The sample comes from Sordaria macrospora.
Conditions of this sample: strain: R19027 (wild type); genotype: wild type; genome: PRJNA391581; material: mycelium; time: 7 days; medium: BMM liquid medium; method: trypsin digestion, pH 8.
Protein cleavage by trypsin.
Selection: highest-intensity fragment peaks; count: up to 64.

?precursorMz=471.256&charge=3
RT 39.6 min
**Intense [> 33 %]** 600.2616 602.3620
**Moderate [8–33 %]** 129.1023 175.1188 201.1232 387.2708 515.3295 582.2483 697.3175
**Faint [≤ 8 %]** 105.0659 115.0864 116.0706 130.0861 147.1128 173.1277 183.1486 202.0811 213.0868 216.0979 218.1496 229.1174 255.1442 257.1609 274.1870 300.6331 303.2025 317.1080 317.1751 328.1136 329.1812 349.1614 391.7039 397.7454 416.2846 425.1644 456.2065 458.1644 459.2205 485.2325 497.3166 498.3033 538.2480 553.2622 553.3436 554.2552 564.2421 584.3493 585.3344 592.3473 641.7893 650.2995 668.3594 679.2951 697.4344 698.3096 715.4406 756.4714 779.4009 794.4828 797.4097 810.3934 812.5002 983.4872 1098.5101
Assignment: GSKPDDPLSQIVR 99%
Chemical formula: C60H102N18O21
Calculated monoisotopic mass: 1410.7467 Da
Intensity explained: 75%
Protein's organism: Sordaria macrospora
Peak annotations:
int(LS-CO)	173.1277
y1	175.1188
int(LS)	201.1232
int(PD)	213.0868
int(SQ)	216.0979
b3-H2O	255.1442
y2-NH3	257.1609
y2	274.1870
b6++	300.6331
int(PDD)	328.1136
int(LSQ)	329.1812
b7++	349.1614
y3	387.2708
y7-H2O++	397.7454
int(PDDP)	425.1644
int(KPDD)	456.2065
b5	485.2325
y4-H2O	497.3166
y4-NH3	498.3033
y4	515.3295
int(PDDPL)	538.2480
b6-H2O	582.2483
y5-H2O	584.3493
y5-NH3	585.3344
b6	600.2616
y5	602.3620
b7-H2O	679.2951
b7	697.3175
y6-H2O	697.4344
y6	715.4406
y7-H2O	794.4828
b8	810.3934
y7	812.5002